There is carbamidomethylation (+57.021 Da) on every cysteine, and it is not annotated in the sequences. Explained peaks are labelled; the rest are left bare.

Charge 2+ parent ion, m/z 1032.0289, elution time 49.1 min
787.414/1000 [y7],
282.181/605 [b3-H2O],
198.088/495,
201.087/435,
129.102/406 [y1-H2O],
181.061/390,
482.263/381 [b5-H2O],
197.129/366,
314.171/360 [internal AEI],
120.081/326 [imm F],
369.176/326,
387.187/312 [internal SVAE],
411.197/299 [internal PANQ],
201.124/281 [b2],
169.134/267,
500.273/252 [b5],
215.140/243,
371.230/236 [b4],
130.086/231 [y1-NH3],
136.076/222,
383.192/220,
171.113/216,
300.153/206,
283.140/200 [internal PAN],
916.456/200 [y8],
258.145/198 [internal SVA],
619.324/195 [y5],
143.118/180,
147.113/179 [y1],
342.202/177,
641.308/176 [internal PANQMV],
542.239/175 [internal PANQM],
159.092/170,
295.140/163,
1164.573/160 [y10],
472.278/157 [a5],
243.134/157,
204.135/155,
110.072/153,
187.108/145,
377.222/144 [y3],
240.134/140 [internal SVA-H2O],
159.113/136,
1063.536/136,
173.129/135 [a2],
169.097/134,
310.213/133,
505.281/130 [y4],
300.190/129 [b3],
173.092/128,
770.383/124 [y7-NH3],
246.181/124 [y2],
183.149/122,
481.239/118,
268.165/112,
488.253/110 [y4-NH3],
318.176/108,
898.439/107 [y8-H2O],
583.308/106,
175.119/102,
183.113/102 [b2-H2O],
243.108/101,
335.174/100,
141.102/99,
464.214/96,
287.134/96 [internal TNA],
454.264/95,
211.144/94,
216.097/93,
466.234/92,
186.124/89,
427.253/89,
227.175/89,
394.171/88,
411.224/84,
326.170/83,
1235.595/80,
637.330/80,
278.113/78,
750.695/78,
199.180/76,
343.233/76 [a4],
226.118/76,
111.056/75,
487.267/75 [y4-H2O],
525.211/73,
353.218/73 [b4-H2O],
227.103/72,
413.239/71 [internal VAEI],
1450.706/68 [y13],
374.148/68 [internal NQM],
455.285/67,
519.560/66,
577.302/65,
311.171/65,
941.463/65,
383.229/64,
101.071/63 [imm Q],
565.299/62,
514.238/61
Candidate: LSVAEITNATFEPANQMVK
Match confidence: 99%
Mods: none; Calculated monoisotopic mass: 2062.0405 Da; Precursor mass error: +1.3 ppm; Backbone bonds with an ion: 13 of 18; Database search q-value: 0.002; Measured neutral mass: 2062.043 Da; Termini: one end was not made by the enzyme; Stretches of unproven order: L1-S2, T7-A9, T10-F11, P13-A14

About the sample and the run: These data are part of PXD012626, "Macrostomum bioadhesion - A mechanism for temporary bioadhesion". The sample was prepared from Macrostomum lignano. Experimental condition: strain: DV1. Digestion enzyme: trypsin. Fragment spectra were generated by HCD and measured on Q Exactive.